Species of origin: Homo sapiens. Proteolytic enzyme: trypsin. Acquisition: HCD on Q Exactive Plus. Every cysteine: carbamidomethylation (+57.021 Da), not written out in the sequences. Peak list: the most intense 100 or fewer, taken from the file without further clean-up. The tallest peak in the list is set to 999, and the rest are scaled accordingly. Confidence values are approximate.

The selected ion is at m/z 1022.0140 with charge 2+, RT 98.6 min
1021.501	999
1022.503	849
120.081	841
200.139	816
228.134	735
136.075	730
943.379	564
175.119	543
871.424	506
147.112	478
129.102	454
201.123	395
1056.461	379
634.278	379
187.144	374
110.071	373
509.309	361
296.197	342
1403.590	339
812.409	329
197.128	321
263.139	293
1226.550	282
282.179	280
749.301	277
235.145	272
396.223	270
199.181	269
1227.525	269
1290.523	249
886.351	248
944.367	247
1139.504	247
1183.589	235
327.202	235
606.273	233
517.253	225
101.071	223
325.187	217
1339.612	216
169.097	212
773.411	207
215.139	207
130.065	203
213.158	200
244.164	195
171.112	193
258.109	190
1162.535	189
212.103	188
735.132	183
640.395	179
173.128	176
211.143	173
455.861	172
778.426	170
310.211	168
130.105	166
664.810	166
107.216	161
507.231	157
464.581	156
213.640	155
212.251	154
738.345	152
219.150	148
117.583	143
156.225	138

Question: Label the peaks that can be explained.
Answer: {"110.07": "imm. H", "175.12": "y1", "200.14": "a2", "228.13": "b2", "327.20": "b3", "396.22": "b4-H2O", "509.31": "b5-H2O", "634.28": "y5", "640.40": "b6", "749.30": "y6", "886.35": "y7", "943.38": "y8", "1056.46": "y9", "1139.50": "y10-CH4SO", "1290.52": "y11", "1339.61": "y12-CH4SO", "1403.59": "y12"}

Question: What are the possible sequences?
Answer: NIVSLLLSM[Oxidation]LGHDEDNTR (99%)